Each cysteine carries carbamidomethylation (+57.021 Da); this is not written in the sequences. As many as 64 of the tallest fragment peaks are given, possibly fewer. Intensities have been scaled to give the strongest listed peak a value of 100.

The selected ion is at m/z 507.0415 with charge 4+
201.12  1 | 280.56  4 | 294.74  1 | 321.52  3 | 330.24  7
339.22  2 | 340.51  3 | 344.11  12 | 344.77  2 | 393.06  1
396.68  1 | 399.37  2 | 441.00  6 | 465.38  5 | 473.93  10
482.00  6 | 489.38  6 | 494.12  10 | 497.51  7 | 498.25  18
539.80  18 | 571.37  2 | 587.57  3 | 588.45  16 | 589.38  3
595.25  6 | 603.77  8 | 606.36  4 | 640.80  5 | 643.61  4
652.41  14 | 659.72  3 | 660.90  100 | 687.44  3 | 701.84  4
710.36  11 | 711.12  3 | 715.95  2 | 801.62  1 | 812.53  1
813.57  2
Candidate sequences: {"EK(+8)LNIVNQGLLDPEK(+8)YK(+8)": "90%"}
Mods: a heavy SILAC label on K2, a heavy SILAC label on K15 and a heavy SILAC label on K17
Intensity explained: 56%
Observed mass: 2024.137 Da
Annotated peaks:
473.93 y(12)^3+ or b(8)^2+
494.12 b(9)-18^2+ or b(9)-17^2+
539.80 y(9)^2+
588.45 b(5)-18
603.77 y(10)^2+
606.36 b(5)
660.90 y(11)^2+
687.44 b(6)-18
710.36 y(12)^2+

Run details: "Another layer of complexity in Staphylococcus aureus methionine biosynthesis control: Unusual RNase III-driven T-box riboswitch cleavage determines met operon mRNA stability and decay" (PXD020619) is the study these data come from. The sample derives from Staphylococcus aureus subsp. aureus str. Newman. Recorded for this sample: strain: Newman; material: cells; medium: chemically defined medium without methionine; treatment: methionine addition after methionine deprivation; dose: 10 mM methionine. The proteins had been digested by trypsin. Fragment tolerance: 0.5 m/z.